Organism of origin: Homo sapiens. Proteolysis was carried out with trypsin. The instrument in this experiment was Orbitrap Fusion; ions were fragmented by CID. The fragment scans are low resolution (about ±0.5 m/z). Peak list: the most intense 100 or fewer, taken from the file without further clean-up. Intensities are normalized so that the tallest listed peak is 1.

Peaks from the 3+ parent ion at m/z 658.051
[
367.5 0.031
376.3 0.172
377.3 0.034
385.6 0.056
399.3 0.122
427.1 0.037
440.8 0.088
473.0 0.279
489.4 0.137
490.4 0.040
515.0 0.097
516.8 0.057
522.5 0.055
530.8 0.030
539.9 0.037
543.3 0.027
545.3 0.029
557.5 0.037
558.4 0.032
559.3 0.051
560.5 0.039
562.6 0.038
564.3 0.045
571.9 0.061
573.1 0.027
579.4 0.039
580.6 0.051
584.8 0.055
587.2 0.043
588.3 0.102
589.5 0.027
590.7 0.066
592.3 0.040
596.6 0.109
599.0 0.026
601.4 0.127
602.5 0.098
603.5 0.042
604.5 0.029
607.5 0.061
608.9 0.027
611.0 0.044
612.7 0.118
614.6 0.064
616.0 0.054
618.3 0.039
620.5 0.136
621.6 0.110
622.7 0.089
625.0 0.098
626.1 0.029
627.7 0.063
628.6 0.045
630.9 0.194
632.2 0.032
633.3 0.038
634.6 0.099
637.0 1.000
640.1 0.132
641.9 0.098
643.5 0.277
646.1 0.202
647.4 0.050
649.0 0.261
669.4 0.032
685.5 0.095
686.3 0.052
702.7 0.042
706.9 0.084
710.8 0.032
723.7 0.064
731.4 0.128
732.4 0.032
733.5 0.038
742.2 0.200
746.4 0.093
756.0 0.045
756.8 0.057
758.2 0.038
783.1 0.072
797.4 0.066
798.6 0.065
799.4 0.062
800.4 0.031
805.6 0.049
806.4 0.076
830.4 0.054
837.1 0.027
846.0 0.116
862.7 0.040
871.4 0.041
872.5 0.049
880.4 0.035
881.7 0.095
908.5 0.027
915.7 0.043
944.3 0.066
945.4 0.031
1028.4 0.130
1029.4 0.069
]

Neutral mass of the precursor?
The value is 1971.131 Da, the product of (m/z − 1.00728) and 3.

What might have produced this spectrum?
[+229.1629]-M[+15.9949]LLGHM[+15.9949]PTVELLK[+229.1629] (firm, 99%)

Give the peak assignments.
376.3 -> y1, 489.4 -> y2, 731.4 -> y4, 515.0 -> y7^2, 588.3 -> y8^2, 685.5 -> y10^2, 399.3 -> b5^2, 473.0 -> b6^2, 742.2 -> y11^2 or b11^2, 732.4 -> y4 iso1